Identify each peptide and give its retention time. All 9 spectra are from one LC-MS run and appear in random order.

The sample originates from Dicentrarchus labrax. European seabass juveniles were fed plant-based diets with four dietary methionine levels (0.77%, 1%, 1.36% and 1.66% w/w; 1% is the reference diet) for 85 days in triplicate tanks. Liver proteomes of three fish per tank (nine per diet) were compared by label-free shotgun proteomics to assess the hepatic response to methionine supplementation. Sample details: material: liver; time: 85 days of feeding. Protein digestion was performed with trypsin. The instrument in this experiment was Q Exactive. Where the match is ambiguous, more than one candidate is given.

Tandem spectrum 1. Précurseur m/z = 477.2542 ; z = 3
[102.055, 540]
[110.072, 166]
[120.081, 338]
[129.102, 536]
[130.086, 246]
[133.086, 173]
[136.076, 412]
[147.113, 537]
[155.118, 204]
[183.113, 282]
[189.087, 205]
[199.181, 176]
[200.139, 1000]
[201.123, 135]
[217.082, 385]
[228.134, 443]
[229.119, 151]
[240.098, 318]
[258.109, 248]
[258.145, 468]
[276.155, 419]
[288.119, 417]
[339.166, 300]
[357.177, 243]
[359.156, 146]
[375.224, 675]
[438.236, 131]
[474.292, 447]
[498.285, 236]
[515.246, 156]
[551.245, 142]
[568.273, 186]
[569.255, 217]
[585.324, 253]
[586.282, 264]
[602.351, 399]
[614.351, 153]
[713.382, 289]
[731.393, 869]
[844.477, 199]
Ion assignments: 147.113 = y1 +K, 276.155 = y2 +E, 375.224 = y3 +V, 474.292 = y4 +V, 602.351 = y5 +Q, 731.393 = y6 +E, 844.477 = y7 +I, 228.134 = b2 +NL, 515.246 = b5 +SEA, 586.282 = b6 +A, 129.102 = y1-H2O, 130.086 = y1-NH3, 258.145 = y2-H2O, 585.324 = y5-NH3, 713.382 = y6-H2O, 568.273 = b6-H2O, 569.255 = b6-NH3, 200.139 = a2, 183.113 = internal LS-H2O, 189.087 = internal SE-CO, 201.123 = internal LS, 217.082 = internal SE, 229.119 = internal VE, 240.098 = internal EQ-H2O, 258.109 = internal EQ, 288.119 = internal SEA, 339.166 = internal EQV-H2O, 357.177 = internal EQV, 359.156 = internal SEAA, 102.055 = immonium E
Best match: NLSEAAIEQVVEK
Probability: 99%
Eluted at 86.8 min

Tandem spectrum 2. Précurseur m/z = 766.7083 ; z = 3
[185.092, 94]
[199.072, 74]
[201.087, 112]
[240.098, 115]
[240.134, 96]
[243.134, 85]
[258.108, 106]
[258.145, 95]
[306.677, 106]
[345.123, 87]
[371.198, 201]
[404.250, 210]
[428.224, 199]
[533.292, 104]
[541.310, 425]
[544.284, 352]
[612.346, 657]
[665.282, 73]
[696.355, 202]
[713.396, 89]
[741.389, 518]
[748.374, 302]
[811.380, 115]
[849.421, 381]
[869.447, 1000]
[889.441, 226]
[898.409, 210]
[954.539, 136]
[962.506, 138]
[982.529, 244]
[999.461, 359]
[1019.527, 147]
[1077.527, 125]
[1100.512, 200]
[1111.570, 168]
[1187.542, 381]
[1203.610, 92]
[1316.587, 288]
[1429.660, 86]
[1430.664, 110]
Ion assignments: 404.250 = y3 +KEK, 533.292 = y4 +E, 696.355 = y5 +Y, 811.380 = y6 +D, 898.409 = y7 +S, 999.461 = y8 +T, 1100.512 = y9 +T, 1187.542 = y10 +S, 1316.587 = y11 +E, 1429.660 = y12 +L, 428.224 = b4, 541.310 = b5 +I, 612.346 = b6 +A, 306.677 = b6++, 741.389 = b7 +E, 371.198 = b7++, 869.447 = b8 +Q, 982.529 = b9 +L, 1111.570 = b10 +E, 258.145 = y2-H2O, 713.396 = a7, 954.539 = a9, 201.087 = internal AE, 240.098 = internal EQ-H2O, 243.134 = internal EI, 258.108 = internal EQ, 1430.664 = y12 M+1
Best match: RAAEIAEQLESTTSDYEKEK
Probability: 99%
Eluted at 61.3 min

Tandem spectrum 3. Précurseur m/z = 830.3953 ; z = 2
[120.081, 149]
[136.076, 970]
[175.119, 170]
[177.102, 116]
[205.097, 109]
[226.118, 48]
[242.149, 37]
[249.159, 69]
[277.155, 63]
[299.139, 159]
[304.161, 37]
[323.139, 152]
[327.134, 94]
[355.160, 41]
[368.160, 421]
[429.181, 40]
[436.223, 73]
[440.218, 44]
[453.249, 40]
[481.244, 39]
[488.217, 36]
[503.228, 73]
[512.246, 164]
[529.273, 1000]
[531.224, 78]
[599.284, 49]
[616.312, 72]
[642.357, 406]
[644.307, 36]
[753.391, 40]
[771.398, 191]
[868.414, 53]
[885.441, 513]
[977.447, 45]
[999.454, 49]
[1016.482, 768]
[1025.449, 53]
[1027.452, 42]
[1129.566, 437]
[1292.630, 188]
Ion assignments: 175.119 = y1 +R, 304.161 = y2 +E, 529.273 = y4 +PQ, 642.357 = y5 +L, 771.398 = y6 +E, 885.441 = y7 +N, 1016.482 = y8 +M, 1129.566 = y9 +L, 1292.630 = y10 +Y, 205.097 = b2 +GF, 368.160 = b3 +Y, 531.224 = b4 +Y, 644.307 = b5 +L, 512.246 = y4-NH3, 753.391 = y6-H2O, 868.414 = y7-NH3, 999.454 = y8-NH3, 177.102 = a2, 503.228 = a4, 616.312 = a5, 226.118 = internal PQ, 249.159 = internal YL-CO, 277.155 = internal YL, 299.139 = internal YY-CO, 327.134 = internal YY, 355.160 = internal PQE, 440.218 = internal YYL, 488.217 = internal LMNE, 120.081 = immonium F, 136.076 = immonium Y
Best match: GFYYLMNELPQER
Probability: 99%
Eluted at 114.3 min

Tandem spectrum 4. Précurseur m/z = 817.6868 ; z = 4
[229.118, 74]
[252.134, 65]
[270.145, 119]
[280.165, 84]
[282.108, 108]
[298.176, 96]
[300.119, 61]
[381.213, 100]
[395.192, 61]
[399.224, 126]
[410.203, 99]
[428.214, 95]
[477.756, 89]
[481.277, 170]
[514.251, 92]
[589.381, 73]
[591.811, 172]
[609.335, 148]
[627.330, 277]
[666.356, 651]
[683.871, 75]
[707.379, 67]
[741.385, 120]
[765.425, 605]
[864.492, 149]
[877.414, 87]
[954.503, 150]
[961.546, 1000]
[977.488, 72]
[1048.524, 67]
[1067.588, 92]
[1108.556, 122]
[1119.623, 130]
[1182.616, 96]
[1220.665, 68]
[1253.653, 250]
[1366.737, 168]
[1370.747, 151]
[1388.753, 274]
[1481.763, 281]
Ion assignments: 609.335 = y5, 666.356 = y6 +G, 765.425 = y7 +V, 864.492 = y8 +V, 961.546 = y9 +P, 481.277 = y9++, 1119.623 = y11 +GT, 1220.665 = y12 +T, 1388.753 = y14 +PA, 589.381 = b5, 954.503 = b8 +SYD, 477.756 = b8++, 1067.588 = b9 +I, 1182.616 = b10 +D, 591.811 = b10++, 1253.653 = b11 +A, 627.330 = b11++, 1366.737 = b12 +I, 683.871 = b12++, 1481.763 = b13 +D, 741.385 = b13++, 1370.747 = y14-H2O, 229.118 = internal DI, 252.134 = internal TPA-H2O, 270.145 = internal TPA, 280.165 = internal PSI-H2O, 282.108 = internal DPS-H2O, 298.176 = internal PSI, 300.119 = internal DPS, 399.224 = internal PSIT, 428.214 = internal PATGT
Best match: KPIHLSYDIDAIDPSITPATGTPVVGGLTYR
Probability: 99%
Eluted at 113.8 min

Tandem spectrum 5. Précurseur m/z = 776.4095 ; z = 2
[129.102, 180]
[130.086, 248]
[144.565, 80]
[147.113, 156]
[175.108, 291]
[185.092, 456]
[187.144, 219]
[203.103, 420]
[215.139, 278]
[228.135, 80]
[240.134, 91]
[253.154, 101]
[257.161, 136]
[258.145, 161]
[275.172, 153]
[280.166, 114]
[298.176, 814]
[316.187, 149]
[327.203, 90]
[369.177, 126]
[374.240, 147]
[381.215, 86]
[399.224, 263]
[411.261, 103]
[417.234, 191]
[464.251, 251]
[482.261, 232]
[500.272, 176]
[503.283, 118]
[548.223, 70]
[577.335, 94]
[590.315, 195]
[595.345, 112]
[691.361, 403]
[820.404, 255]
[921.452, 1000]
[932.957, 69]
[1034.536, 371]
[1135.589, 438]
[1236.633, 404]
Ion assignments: 147.113 = y1 +K, 275.172 = y2 +Q, 374.240 = y3 +V, 503.283 = y4 +E, 590.315 = y5 +S, 691.361 = y6 +T, 820.404 = y7 +E, 921.452 = y8 +T, 1034.536 = y9 +I, 1135.589 = y10 +T, 1236.633 = y11 +T, 203.103 = b2 +TT, 316.187 = b3 +I, 417.234 = b4 +T, 129.102 = y1-H2O, 130.086 = y1-NH3, 257.161 = y2-H2O, 258.145 = y2-NH3, 185.092 = b2-H2O, 298.176 = b3-H2O, 399.224 = b4-H2O, 500.272 = b5-H2O, 175.108 = a2, 187.144 = internal TI-CO, 215.139 = internal TI, 228.135 = internal VQ
Best match: TTITTITETSEVQK
Probability: 99%
Eluted at 51.9 min

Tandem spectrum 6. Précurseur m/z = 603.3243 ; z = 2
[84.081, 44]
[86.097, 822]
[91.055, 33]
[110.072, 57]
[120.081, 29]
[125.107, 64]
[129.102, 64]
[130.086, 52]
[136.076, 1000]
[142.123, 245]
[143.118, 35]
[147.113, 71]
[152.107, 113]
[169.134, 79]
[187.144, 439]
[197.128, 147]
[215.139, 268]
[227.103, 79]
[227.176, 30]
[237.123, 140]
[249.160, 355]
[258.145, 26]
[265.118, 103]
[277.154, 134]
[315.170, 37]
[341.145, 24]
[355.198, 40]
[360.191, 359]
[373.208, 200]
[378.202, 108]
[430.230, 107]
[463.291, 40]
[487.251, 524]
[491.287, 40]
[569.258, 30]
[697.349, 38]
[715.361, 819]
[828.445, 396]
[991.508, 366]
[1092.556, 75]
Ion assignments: 147.113 = y1 +K, 373.208 = y3 +PE, 430.230 = y4 +G, 487.251 = y5 +G, 715.361 = y7 +LD, 828.445 = y8 +I, 991.508 = y9 +Y, 1092.556 = y10 +T, 215.139 = b2 +LT, 378.202 = b3 +Y, 491.287 = b4 +I, 129.102 = y1-H2O, 130.086 = y1-NH3, 258.145 = y2-H2O, 355.198 = y3-H2O, 697.349 = y7-H2O, 197.128 = b2-H2O, 360.191 = b3-H2O, 187.144 = a2, 463.291 = a4, 227.103 = internal PE, 227.176 = internal IL, 237.123 = internal TY-CO, 249.160 = internal YI-CO, 265.118 = internal TY, 277.154 = internal YI, 341.145 = internal GGPE, 84.081 = immonium K-NH3, 86.097 = immonium L/I, 136.076 = immonium Y
Best match: LTYILDGGPEK
Probability: 99%
Eluted at 68.5 min

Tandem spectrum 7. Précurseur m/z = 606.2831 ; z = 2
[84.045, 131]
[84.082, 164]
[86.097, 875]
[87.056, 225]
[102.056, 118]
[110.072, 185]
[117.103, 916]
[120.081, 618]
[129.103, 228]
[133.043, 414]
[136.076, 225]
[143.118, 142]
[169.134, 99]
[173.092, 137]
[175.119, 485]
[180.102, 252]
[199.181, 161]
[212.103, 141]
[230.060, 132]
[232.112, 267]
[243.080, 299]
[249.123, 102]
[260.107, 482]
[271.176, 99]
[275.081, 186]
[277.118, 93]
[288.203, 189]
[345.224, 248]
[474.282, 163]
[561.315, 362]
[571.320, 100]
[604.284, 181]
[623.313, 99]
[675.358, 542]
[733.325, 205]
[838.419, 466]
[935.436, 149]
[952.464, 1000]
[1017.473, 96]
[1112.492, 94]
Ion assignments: 175.119 = y1 +R, 288.203 = y2 +I, 474.282 = y3 +W, 561.315 = y4 +S, 675.358 = y5 +N, 838.419 = y6 +Y, 952.464 = y7 +N, 1112.492 = y8 +C(cam), 260.107 = b2 +VC(cam), 271.176 = y2-NH3, 935.436 = y7-NH3, 232.112 = a2, 275.081 = internal C(cam)N, 86.097 = immonium L/I, 87.056 = immonium N, 133.043 = immonium C(cam), 136.076 = immonium Y
Best match: VC(cam)NYNSWIR
Probability: 99%
Eluted at 63.1 min

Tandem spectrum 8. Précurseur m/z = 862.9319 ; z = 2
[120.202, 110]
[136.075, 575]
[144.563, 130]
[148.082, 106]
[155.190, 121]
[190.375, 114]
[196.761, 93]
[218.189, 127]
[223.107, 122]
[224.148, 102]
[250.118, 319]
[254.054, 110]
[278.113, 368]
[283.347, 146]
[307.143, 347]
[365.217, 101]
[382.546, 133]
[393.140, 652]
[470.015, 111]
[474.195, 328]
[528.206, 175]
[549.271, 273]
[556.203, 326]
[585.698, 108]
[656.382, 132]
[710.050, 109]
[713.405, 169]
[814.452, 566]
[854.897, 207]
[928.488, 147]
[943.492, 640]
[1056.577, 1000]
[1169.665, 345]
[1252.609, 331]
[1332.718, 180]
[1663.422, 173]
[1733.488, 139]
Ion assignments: 656.382 = y6, 713.405 = y7 +G, 814.452 = y8 +T, 943.492 = y9 +E, 1056.577 = y10 +L, 1169.665 = y11 +I, 1332.718 = y12 +Y, 278.113 = b2 +NY, 393.140 = b3 +D, 556.203 = b4 +Y, 250.118 = a2, 528.206 = a4, 136.075 = immonium Y
Best match: NYDYILETGRAPQGK
Probability: 99%
Eluted at 56.2 min

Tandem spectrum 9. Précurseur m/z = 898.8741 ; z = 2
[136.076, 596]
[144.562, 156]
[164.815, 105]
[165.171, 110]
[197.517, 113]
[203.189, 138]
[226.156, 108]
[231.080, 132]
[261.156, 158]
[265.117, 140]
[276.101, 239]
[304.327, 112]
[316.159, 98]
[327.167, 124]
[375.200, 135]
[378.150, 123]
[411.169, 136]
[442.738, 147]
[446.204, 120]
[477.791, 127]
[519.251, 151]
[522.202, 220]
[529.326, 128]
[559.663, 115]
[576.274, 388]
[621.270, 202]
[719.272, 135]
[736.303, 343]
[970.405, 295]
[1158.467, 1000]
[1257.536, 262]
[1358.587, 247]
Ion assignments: 261.156 = y2 +NK, 375.200 = y3 +N, 519.251 = y5 +SG, 576.274 = y6 +G, 736.303 = y7 +C(cam), 970.405 = y9 +AY, 1158.467 = y11 +GM, 1257.536 = y12 +V, 1358.587 = y13 +T, 276.101 = b3 +SGM, 719.272 = y7-NH3, 522.202 = b5-H2O, 621.270 = b6-H2O, 265.117 = internal YT, 136.076 = immonium Y
Best match: SGMYTVGMAYC(cam)GSGNNK
Probability: 99%
Eluted at 61.9 min